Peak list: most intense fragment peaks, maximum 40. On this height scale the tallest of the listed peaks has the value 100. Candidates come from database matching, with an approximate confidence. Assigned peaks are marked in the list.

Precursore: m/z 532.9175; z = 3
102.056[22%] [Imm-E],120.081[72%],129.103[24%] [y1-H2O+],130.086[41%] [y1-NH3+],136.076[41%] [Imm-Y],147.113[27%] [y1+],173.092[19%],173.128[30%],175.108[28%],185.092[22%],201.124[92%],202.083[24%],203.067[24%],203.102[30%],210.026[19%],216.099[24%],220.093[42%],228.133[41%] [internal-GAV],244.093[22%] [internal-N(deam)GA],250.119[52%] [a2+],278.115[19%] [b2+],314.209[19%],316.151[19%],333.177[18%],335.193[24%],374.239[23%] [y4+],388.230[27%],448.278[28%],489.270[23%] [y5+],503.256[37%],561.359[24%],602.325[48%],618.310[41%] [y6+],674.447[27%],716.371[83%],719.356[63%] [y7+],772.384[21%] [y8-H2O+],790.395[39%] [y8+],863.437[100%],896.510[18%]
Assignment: NYTAEEVATEN(deam)GAVK
Match probability: 98%
Could also be: nothing close
Mass error: -0.5 ppm
Explained intensity: 36%
Bonds covered: 7 of 14
Neutral mass: 1595.731 Da

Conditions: Digestion of the proteins employed trypsin. Instrument used: Q Exactive. Fragmentation used: HCD.